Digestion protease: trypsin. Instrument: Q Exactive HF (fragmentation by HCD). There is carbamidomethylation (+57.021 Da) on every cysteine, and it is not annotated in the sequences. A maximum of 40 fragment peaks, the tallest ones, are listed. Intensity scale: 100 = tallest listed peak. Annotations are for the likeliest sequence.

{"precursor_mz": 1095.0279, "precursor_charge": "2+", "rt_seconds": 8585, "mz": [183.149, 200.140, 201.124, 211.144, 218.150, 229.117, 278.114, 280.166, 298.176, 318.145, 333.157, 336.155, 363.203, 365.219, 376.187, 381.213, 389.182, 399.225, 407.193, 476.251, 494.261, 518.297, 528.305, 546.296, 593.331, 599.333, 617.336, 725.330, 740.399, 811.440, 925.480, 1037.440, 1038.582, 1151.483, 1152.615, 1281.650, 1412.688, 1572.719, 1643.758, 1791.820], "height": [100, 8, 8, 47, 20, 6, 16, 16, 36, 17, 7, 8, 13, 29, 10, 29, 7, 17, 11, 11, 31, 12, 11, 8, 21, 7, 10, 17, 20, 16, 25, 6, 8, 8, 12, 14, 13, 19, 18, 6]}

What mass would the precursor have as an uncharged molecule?
2188.041 Da, which is the difference m/z − 1.00728 multiplied by 2.

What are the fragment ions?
{"y2": 218.150, "y3": 365.219, "y4": 494.261, "y5": 593.331, "y6": 740.399, "y7": 811.440, "y8": 925.480, "y10": 1152.615, "y11": 1281.650, "y12": 1412.688, "y13": 1572.719, "y14": 1643.758, "b2": 211.144, "b3": 298.176, "b4": 399.225, "b5": 546.296, "b6": 617.336, "b9": 1037.440, "b10": 1151.483, "y2-H2O": 200.140, "y2-NH3": 201.124, "y4-H2O": 476.251, "b3-H2O": 280.166, "b4-H2O": 381.213, "a2": 183.149, "a5": 518.297, "int(VE)": 229.117, "int(STF-H2O)": 318.145, "int(NAF)": 333.157, "int(STF)": 336.155, "int(FVE)": 376.187, "int(STFA)": 407.193}

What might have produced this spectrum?
* PISTFACMENINAFVEFAK - 0.99

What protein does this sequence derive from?
Calponin-homology (CH) domain-containing protein (cpn-3, O01542, Caenorhabditis elegans), residues 79 to 97.

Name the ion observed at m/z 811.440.
m/z 811.440 represents y7, namely the last 7 residues (AFVEFAK), charge 1+.

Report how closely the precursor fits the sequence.
Error +3.6 ppm vs. calculated m/z 1095.0239.

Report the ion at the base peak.
Assignment for m/z 183.149: a2, i.e. the first 2 residues (PI), charge 1+, minus CO.